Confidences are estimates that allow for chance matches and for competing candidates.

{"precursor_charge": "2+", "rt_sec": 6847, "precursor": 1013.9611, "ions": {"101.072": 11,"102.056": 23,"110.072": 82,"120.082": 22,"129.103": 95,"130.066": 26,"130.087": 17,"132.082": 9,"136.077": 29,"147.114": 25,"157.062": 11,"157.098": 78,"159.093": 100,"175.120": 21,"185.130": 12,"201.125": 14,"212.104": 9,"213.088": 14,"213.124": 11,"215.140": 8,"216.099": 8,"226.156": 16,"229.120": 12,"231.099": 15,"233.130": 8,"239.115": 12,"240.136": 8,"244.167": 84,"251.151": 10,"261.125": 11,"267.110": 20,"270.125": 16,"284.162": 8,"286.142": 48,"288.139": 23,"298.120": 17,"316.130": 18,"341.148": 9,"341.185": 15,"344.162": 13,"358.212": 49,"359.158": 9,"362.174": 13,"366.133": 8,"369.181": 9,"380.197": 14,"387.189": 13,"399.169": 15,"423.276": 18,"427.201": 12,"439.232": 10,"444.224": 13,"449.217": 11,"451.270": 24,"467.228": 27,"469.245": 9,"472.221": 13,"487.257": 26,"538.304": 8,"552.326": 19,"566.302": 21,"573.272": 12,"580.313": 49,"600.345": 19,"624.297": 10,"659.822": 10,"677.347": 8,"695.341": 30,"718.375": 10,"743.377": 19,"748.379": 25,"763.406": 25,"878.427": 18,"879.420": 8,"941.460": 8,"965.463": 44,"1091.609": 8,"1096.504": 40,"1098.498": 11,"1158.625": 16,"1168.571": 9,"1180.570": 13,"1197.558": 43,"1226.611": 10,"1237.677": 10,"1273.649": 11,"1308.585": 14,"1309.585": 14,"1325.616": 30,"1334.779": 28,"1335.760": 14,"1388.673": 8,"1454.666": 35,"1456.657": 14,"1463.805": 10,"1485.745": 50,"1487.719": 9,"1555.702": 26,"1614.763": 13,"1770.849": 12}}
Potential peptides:
* GVEWTEQTMSDYLENPK (confidence 99%)
Mods: none | Explained intensity: 55% | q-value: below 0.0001 | Source protein: Cytochrome c (CYC1, P53698) | Protein's organism: Candida albicans | Observed mass: 2025.908 Da | Order not shown by the fragments: G1-V2
Annotation: 147.114 (y1 +K), 244.167 (y2 +P), 358.212 (y3 +N), 487.257 (y4 +E), 600.345 (y5 +L), 763.406 (y6 +Y), 878.427 (y7 +D), 965.463 (y8 +S), 1096.504 (y9 +M), 1197.558 (y10 +T), 1325.616 (y11 +Q), 1454.666 (y12 +E), 1555.702 (y13 +T), 157.098 (b2 +GV), 286.142 (b3 +E), 472.221 (b4 +W), 573.272 (b5 +T), 130.087 (y1-NH3), 226.156 (y2-H2O), 341.185 (y3-NH3), 469.245 (y4-H2O), 1308.585 (y11-NH3), 129.103 (a2), 444.224 (a4), 201.125 (internal-VE-CO), 212.104 (internal-NP), 213.088 (internal-TE-H2O), 229.120 (internal-VE), 231.099 (internal-TE), 270.125 (internal-WT-H2O), 288.139 (internal-WT), 298.120 (internal-EW-H2O), 316.130 (internal-EW), 341.148 (internal-ENP), 359.158 (internal-TEQ), 366.133 (internal-SDY), 101.072 (imm Q), 102.056 (imm E), 136.077 (imm Y), 159.093 (imm W), 1309.585 (y11-NH3 13C)

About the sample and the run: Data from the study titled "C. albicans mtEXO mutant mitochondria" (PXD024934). Organism of origin: Candida albicans. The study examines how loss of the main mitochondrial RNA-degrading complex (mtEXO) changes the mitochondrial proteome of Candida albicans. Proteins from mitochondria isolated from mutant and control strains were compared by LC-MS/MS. Protease: trypsin. The fragmentation method was HCD, and the measurements were made on LTQ Orbitrap Elite.